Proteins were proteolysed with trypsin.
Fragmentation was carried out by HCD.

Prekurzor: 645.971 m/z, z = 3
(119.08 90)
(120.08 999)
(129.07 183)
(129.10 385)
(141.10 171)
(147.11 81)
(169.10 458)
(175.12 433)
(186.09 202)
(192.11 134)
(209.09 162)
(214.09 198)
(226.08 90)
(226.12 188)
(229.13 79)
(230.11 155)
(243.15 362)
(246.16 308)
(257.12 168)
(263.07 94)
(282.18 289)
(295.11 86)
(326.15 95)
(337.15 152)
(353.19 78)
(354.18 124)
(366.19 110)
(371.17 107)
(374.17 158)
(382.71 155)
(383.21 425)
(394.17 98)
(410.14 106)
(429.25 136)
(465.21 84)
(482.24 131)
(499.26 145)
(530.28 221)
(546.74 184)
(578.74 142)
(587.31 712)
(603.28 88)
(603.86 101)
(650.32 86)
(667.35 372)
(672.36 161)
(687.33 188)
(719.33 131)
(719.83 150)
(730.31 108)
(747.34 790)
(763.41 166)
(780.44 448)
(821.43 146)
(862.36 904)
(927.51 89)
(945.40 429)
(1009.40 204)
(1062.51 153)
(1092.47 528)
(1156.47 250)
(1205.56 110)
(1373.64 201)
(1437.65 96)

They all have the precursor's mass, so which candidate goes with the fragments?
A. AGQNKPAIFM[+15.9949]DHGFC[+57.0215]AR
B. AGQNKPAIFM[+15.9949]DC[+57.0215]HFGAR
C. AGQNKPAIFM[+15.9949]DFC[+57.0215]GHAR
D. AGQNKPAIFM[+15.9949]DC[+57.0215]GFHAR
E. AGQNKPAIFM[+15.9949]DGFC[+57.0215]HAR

D
The number of matched b and y ions is 17 for A, 18 for B, 19 for C, 21 for D and 19 for E.

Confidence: very high
Matched peaks: 120.08 immonium F | 862.36 y7 | 747.34 y6 | 587.31 y5 | 1092.47 y9-CH4SO | 169.10 int. PA | 780.44 b8 | 175.12 y1 | 945.40 y8-CH4SO | 383.21 y3 | 667.35 b7 | 243.15 int. NK | 246.16 y2 | 282.18 int. PAI | 1156.47 y9 | 530.28 y4 | 1009.40 y8 | 186.09 int. GQ | 1373.64 y12-CH4SO | 687.33 y12-CH4SO(2+) | 546.74 y9-CH4SO(2+) | 129.07 b2 | 141.10 int. PA-CO | 257.12 b3 | 763.41 b8-NH3 | 374.17 y6(2+) | 719.83 y12(2+) isotope | 499.26 b5 | 578.74 y9(2+) | 429.25 int. PAIF | 192.11 y3(2+) | 482.24 b5-NH3 | 719.33 y12(2+) | 1205.56 y10-CH4SO | 366.19 y3-NH3 | 730.31 y6-NH3 | 371.17 b4 | 410.14 int. FM[+15.9949]D | 1437.65 y12 | 263.07 int. M[+15.9949]D | 927.51 b9 | 603.28 y15(3+) | 650.32 b7-NH3 | 295.11 int. FM[+15.9949] | 229.13 a3